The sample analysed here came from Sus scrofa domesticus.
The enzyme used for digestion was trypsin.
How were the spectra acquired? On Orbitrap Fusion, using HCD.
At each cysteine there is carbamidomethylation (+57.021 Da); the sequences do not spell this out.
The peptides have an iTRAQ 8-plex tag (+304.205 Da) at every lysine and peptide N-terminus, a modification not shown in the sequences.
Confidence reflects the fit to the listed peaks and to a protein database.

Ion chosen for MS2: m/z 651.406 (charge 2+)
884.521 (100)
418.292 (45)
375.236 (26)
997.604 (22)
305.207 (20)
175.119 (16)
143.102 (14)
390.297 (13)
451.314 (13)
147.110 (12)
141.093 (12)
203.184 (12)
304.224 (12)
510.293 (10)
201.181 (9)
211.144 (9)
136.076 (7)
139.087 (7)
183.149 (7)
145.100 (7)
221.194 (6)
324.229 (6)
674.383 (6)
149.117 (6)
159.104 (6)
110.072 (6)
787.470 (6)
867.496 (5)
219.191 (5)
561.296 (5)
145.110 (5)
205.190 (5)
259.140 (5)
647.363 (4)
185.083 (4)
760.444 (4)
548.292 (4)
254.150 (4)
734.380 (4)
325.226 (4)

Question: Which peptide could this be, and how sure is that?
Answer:
- IPLLADVTR: 0.99

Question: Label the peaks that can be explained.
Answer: [(175.119, "y1 +R"), (375.236, "y3 +VT"), (561.296, "y5 +AD"), (674.383, "y6 +L"), (787.470, "y7 +L"), (884.521, "y8 +P"), (418.292, "b1 +I"), (259.140, "y2-NH3"), (867.496, "y8-NH3"), (183.149, "internal PL-CO"), (211.144, "internal PL"), (324.229, "internal PLL"), (510.293, "internal PLLAD")]

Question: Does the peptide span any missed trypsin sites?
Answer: None present.